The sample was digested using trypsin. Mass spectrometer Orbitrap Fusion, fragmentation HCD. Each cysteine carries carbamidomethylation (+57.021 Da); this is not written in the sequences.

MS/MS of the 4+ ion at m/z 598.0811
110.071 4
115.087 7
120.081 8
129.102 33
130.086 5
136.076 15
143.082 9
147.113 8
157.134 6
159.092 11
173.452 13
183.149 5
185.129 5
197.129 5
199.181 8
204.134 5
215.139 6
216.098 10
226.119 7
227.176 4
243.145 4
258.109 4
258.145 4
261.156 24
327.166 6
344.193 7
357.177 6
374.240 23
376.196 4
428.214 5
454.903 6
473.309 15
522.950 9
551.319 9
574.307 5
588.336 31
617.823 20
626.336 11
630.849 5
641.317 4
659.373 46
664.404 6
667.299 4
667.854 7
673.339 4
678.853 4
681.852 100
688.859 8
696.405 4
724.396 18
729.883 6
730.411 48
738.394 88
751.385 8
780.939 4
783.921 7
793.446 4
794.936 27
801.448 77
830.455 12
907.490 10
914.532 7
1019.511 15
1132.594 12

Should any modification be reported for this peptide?
Nope.

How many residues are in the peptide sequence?
The peptide has 24 residues.

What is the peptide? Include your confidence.
TNKPIAAICHGAQLLAAADVLGGK - confident

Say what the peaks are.
147.113 is y1+, 204.134 is y2+, 261.156 is y3+, 374.240 is y4+, 473.309 is y5+, 588.336 is y6+, 659.373 is y7+, 730.411 is y8+, 801.448 is y9+, 914.532 is y10+, 216.098 is b2+, 344.193 is b3+, 696.405 is b7+, 617.823 is b12++, 681.852 is b13++, 454.903 is b13+++, 738.394 is b14++, 794.936 is b15++, 830.455 is b16++, 129.102 is y1-H2O+, 130.086 is y1-NH3+, 243.145 is y3-H2O+, 327.166 is b3-NH3+, 673.339 is b13-NH3++, 729.883 is b14-NH3++, 115.087 is AA-CO internal, 143.082 is AA internal, 157.134 is IA-CO internal, 185.129 is IA internal, 199.181 is LL-CO internal, 227.176 is LL internal, 258.109 is AAD internal, 357.177 is AADV internal, 626.336 is PIAAIC internal, 110.071 is imm(H)

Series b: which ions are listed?
b2, b3, b7, b12, b13, b14, b15 and b16.